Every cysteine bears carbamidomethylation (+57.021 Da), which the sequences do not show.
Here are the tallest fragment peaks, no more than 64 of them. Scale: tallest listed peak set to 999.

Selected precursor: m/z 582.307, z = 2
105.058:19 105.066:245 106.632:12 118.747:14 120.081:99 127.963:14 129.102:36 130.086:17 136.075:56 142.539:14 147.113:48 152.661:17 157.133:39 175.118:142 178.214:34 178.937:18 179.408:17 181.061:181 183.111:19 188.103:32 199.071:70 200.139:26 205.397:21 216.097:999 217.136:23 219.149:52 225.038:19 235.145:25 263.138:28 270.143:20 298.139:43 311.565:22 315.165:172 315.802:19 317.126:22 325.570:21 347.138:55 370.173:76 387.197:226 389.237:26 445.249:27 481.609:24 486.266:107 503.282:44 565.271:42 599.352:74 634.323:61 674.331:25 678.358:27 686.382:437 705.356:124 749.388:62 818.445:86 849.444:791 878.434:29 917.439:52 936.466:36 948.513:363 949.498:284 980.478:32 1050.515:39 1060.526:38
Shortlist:
1. SQVYSLVPDR [high, 99%]
Modified residues: none; Formula: C51H82N14O17; Cleavages seen: 7 of 9; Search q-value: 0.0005; Precursor neutral mass: 1162.599 Da
Peak identities:
- 216.097: b2
- 849.444: y7
- 686.382: y6
- 948.513: y8
- 387.197: y3
- 315.165: b3
- 175.118: y1
- 486.266: y4
- 370.173: y3-NH3
- 599.352: y5
- 199.071: b2-NH3
- 136.075: immonium Y
- 298.139: b3-NH3
- 188.103: a2
- 263.138: VY internal
- 235.145: VY-CO internal

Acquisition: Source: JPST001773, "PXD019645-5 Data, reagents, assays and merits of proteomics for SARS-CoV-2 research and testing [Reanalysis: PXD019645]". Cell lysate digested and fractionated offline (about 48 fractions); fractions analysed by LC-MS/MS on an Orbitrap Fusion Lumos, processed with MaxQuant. Enzymatic digestion was performed using trypsin. Measured on Orbitrap Fusion Lumos.